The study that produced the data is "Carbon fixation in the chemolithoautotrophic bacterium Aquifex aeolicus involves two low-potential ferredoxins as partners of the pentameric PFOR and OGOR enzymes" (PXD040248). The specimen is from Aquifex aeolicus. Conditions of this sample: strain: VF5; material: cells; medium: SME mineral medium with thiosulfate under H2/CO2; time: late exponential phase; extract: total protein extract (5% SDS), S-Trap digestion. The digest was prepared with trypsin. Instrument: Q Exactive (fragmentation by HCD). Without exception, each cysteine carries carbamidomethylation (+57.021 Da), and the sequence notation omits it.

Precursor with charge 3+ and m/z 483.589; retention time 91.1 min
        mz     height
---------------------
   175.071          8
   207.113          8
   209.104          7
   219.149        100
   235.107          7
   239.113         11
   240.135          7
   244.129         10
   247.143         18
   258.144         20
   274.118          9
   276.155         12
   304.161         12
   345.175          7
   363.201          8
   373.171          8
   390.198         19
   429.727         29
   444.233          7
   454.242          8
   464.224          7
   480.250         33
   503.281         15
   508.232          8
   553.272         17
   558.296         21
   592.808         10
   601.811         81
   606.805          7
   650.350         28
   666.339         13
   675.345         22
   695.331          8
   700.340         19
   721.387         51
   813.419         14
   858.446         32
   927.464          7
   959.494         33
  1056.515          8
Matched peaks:
y2 +EK: 276.155
y3 +N: 390.198
y4 +L: 503.281
y5 +F: 650.350
y6 +A: 721.387
y7 +H: 858.446
y7 2+: 429.727
y8 +T: 959.494
y8 2+: 480.250
y10 2+ +GV: 558.296
y11 2+ +S: 601.811
y12 2+ +F: 675.345
b2 +VF: 247.143
y2-H2O: 258.144
y3-NH3: 373.171
y11-H2O 2+: 592.808
y12-H2O 2+: 666.339
a2: 219.149
int. FS-CO: 207.113
int. HA: 209.104
int. FS: 235.107
int. TH: 239.113
int. SGV: 244.129
int. SGVT: 345.175
Peptide call: VFSGVTHAFLNEK (99%)
Modifications: none
Elemental formula: C67H101N17O19
Intensity explained: 80%
Cleavages seen: 10 of 12
Protein: Putative carboxymethylenebutenolidase (aq_1997, O67802)
Location: 193-205
Organism: Aquifex aeolicus